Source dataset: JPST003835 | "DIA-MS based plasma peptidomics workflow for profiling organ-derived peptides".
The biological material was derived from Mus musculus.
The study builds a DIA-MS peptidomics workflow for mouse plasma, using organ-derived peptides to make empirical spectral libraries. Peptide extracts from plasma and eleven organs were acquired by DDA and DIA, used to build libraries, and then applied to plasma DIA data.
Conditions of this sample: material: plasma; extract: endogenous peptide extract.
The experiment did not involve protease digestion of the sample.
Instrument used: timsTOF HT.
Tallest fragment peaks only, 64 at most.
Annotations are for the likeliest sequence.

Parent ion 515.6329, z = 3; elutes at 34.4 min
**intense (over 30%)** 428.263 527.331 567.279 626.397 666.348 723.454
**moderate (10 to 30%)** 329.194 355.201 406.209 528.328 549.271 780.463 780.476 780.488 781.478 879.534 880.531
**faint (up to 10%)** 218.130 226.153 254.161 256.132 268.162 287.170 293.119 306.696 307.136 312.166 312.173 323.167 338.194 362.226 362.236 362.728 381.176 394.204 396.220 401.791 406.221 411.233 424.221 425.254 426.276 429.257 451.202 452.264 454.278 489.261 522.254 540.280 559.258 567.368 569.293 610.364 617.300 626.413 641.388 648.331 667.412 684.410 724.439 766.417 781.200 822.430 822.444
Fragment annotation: {"329.194": "y3+ +PRG", "428.263": "y4+ +V", "527.331": "y5+ +V", "626.397": "y6+ +V", "723.454": "y7+ +P", "362.226": "y7++", "780.476": "y8+ +G", "879.534": "y9+ +V", "381.176": "b4+", "567.279": "b6+ +SV", "666.348": "b7+ +V", "822.430": "b9+ +VG", "312.166": "y3-NH3+", "411.233": "y4-NH3+", "549.271": "b6-H2O+", "648.331": "b7-H2O+", "254.161": "internal PR", "256.132": "internal PAS", "355.201": "internal PASV"}
Interpretation: DPPASVVVGPVVVPRG
Chance of being right: 0.99
Modified residues: none
Calculated monoisotopic mass: 1543.8722 Da
Mass error: +3.0 ppm
Share of listed intensity explained: 58%
Cleavages seen: 9 of 15
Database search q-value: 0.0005
Observed mass: 1543.877 Da
Residues whose order the peaks leave open: D1-A4, S5-V6, P14-G16